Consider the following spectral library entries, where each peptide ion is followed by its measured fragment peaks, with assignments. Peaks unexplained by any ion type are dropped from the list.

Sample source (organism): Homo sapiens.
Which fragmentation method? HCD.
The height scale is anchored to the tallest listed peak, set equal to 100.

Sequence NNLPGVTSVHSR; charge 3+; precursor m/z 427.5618
110.072 10 imm. H
127.087 9 PG-CO internal
129.103 19 GV-CO internal
155.082 70 PG internal
157.098 5 GV internal
175.120 13 y1
183.113 3 VT-H2O internal
200.109 7 y3²⁺
201.099 13 a2
201.124 3 VT internal
211.083 4 b2-H2O
212.067 42 b2-NH3
229.094 81 b2
237.135 5 VH internal
249.643 4 y4²⁺
254.151 23 PGV internal
262.152 15 y2
293.159 4 y5²⁺
313.839 19 y9³⁺
324.167 5 b3-H2O
325.151 9 b3-NH3
342.178 18 b3
343.684 17 y6²⁺
355.198 5 PGVT internal
382.186 4 y3-NH3
393.219 7 y7²⁺
399.211 29 y3
412.723 4 y8-H2O²⁺
421.728 19 y8²⁺
461.250 6 y9-H2O²⁺
470.255 69 y9²⁺
498.279 20 y4
526.798 4 y10²⁺
585.312 47 y5
668.347 6 y6-H2O
669.334 5 y6-NH3
686.359 100 y6
785.427 23 y7
824.439 4 y8-H2O
825.428 4 y8-NH3
842.450 71 y8
939.502 10 y9
Confidence in the match: almost certain, 99%

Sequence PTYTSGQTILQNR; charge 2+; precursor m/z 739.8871
136.076 36 imm. Y
171.113 52 a2
175.120 9 y1
181.097 51 b2-H2O
189.087 7 TS internal
199.108 59 b2
289.162 13 y2
344.160 11 b3-H2O
362.172 15 b3
417.221 16 y3
530.305 56 y4
643.391 19 y5
744.443 70 y6
855.471 14 y7-NH3
872.494 18 y7
929.514 74 y8
1117.599 94 y10
1280.660 100 y11
Confidence in the match: almost certain, 99%